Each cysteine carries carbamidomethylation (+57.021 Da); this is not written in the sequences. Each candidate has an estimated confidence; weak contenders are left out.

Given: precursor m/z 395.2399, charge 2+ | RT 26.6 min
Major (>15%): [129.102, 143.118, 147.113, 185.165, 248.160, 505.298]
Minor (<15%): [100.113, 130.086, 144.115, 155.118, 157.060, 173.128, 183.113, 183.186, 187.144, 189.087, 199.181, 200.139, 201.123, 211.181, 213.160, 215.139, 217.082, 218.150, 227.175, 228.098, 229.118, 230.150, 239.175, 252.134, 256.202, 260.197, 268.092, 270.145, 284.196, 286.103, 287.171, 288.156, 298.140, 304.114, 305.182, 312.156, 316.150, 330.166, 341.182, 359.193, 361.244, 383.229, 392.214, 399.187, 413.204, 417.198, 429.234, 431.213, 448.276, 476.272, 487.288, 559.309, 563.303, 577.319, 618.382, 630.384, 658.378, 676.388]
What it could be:
  IVTDLTK - very likely, 90%
Calculated monoisotopic mass: 788.4644 Da
Cleavages seen: 6 of 6
Neutral mass: 788.465 Da
Marked peaks: 147.113 is y1 | 129.102 is y1-H2O | 185.165 is a2 | 248.160 is y2 | 577.319 is y5 | 130.086 is y1-NH3 | 676.388 is y6 | 361.244 is y3 | 316.150 is internal VTD | 330.166 is internal TDL | 230.150 is y2-H2O | 298.140 is internal VTD-H2O | 213.160 is b2 | 431.213 is internal TDLT | 476.272 is y4 | 658.378 is y6-H2O | 312.156 is internal TDL-H2O | 429.234 is b4 | 559.309 is y5-H2O

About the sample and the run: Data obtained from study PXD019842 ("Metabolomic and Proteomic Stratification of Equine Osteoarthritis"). The specimen is from Equus caballus. Recorded for this sample: material: synovial fluid; extract: native (no depletion). Cleavage enzyme: trypsin. Instrument = Q Exactive.